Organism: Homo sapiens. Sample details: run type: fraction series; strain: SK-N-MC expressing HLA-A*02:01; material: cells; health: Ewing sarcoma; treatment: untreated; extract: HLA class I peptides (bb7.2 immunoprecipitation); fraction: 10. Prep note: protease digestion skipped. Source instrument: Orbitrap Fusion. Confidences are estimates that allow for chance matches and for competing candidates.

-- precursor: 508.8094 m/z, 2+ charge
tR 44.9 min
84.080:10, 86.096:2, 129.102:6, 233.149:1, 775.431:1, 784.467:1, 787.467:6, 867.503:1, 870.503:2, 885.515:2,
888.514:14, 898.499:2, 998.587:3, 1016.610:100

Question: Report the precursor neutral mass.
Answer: The calculation (m/z − 1.00728) × 2 returns 1015.604 Da.

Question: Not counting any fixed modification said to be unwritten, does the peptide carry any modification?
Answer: The answer is no.

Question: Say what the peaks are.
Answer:
ion	m/z
immonium K-NH3	84.08
immonium L/I	86.10
y2	233.15
b7	784.47
y7	787.47
b8-H2O	867.50
y8-H2O	870.50
b8	885.52
y8	888.51
p	1016.61

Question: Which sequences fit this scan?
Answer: KTGDRIITI (very high)

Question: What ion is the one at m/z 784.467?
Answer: At m/z 784.467: b7, corresponding to the first 7 residues (KTGDRII), charge 1+.

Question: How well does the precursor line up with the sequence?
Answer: Calculated m/z 508.8086 implies an error of +1.6 ppm.

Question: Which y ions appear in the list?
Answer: y2, y7 and y8.

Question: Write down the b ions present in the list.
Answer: b7 and b8.